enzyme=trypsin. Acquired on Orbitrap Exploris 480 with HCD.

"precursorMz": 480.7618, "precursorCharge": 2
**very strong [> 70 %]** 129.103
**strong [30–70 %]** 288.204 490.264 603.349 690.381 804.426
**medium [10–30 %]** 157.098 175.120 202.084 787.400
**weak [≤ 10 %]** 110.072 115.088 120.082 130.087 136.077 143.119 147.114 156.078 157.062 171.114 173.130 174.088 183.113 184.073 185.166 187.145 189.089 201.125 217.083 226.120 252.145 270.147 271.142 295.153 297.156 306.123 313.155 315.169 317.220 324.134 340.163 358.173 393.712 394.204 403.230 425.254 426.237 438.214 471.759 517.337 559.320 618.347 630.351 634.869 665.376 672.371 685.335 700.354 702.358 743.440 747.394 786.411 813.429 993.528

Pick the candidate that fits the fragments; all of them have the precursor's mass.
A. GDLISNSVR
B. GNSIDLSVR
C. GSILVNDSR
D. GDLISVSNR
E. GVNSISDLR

Result: E, GVNSISDLR. Ion types: b and y; matched: 2 for A, 2 for B, 2 for C, 2 for D and 10 for E.

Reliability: 0.99
Ions assigned:
y1: 175.120
y2: 288.204
y3: 403.230
y4: 490.264
y5: 603.349
y6: 690.381
y7: 804.426
b2: 157.098
b3: 271.142
b4: 358.173
y6-H2O: 672.371
y7-NH3: 787.400
y7-H2O++: 393.712
y7-NH3++: 394.204
b4-H2O: 340.163
a2: 129.103
prec-H2O++: 471.759
int. SI-CO: 173.130
int. NS-CO: 174.088
int. SI-H2O: 183.113
int. NS-H2O: 184.073
int. SI: 201.125
int. NS: 202.084
int. NSI-H2O: 297.156
int. NSI: 315.169
Apparently also in the isolation window: IDRENGKISLGLK [z=3] - y1 147.114, y3 317.220, y5 517.337, b6 685.335, b7 813.429